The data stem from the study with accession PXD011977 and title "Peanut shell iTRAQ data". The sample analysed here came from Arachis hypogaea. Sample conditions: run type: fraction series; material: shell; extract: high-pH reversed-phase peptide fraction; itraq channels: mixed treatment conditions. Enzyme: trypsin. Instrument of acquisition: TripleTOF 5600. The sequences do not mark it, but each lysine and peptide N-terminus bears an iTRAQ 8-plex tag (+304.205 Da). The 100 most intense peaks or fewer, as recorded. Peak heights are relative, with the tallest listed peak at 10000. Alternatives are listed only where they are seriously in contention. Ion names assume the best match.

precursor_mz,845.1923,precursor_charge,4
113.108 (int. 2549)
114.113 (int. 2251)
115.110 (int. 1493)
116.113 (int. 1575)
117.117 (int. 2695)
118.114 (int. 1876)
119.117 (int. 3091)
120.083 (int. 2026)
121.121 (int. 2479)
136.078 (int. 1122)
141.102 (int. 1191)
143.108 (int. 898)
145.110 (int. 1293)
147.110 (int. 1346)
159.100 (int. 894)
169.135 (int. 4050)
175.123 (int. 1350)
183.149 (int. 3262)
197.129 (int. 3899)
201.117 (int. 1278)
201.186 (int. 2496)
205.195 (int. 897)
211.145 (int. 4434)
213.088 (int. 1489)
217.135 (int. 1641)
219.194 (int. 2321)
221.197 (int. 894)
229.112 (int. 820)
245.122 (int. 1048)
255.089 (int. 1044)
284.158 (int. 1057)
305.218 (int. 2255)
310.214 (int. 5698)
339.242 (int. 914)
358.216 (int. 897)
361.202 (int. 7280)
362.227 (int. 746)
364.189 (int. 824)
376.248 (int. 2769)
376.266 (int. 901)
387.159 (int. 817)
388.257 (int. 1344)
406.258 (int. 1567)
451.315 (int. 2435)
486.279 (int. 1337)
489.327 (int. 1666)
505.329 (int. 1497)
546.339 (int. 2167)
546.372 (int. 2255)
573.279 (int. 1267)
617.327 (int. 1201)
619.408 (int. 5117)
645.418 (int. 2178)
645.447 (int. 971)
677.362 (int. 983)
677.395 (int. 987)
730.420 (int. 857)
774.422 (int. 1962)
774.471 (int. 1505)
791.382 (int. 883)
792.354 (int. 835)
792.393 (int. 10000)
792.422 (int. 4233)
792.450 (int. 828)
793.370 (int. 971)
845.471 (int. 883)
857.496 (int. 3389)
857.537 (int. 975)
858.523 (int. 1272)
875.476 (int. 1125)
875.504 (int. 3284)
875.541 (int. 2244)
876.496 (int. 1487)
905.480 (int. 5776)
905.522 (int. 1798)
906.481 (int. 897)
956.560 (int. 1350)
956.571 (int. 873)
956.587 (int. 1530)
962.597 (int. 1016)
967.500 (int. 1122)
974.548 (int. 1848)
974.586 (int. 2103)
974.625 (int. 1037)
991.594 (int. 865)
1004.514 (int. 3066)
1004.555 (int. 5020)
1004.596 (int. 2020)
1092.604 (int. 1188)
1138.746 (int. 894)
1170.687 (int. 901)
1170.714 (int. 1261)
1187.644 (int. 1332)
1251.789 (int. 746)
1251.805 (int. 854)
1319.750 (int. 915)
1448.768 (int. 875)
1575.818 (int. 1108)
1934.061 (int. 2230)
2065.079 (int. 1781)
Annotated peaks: y2 +WR 361.202; y4 +PD 573.279; y6 +SK 1092.604; y8 +NI 1319.750; y9 +E 1448.768; y13 1934.061; y14 +M 2065.079; y17²⁺ +PLV 1187.644; b1 +T 406.258; b2 +V 505.329; b4 +GD 677.362; b5 +D 792.393; b6 +I 905.480; b7 +V 1004.555; internal-IVP 310.214; reporter ion 113.108; reporter ion 114.113; reporter ion 115.110; reporter ion 116.113; reporter ion 117.117; reporter ion 118.114; reporter ion 119.117; reporter ion 121.121; b6 13C 906.481
Proposed sequence: TVGDDIVPLVMPFIQENISKPDWR (99%)
PTMs: only the fixed ones
Formula: C140[13C]14H245N37[15N]2O43S
Calculated mass: 3376.8315 Da
Error: -27.0 ppm
Share of listed intensity explained: 35%
Cleavages seen: 13 of 23